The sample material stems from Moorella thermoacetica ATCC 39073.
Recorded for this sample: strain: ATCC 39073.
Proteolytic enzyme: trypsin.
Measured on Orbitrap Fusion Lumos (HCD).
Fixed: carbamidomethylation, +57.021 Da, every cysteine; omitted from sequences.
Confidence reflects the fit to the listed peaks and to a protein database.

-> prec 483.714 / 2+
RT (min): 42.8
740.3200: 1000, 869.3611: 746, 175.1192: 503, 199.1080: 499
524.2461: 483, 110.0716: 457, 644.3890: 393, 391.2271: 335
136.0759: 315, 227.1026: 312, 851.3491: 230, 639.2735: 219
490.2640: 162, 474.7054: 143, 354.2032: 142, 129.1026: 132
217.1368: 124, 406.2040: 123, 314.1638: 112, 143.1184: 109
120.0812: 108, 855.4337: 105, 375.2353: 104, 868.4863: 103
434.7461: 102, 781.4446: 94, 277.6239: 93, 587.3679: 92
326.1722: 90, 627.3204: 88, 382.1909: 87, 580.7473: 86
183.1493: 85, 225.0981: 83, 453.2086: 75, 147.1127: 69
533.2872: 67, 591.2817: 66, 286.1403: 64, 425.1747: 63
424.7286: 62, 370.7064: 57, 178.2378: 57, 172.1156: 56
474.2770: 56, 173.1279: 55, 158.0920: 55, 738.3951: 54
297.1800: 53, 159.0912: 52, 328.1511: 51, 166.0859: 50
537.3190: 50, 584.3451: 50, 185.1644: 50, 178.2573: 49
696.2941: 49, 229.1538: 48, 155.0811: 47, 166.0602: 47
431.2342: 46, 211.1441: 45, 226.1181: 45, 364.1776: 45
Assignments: 175.12 -> y1 +R | 453.21 -> y3 +YD | 524.25 -> y4 +A | 639.27 -> y5 +D | 740.32 -> y6 +T | 869.36 -> y7 +E | 227.10 -> b2 +PE | 328.15 -> b3 +T | 158.09 -> y1-NH3 | 851.35 -> y7-H2O | 199.11 -> a2 | 474.71 -> prec-H2O++ | 136.08 -> Imm-Y
Proposed peptide: PETDAYDR (prob. 0.99)
Mods: none
Calculated mass: 965.4090 Da
Explained intensity: 49%
Backbone bonds with an ion: 6 of 7
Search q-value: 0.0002
Protein: Xylulose kinase (xylB, Q2RGW8)
Position in protein: 478-485
Peptide ends: one end was not made by the enzyme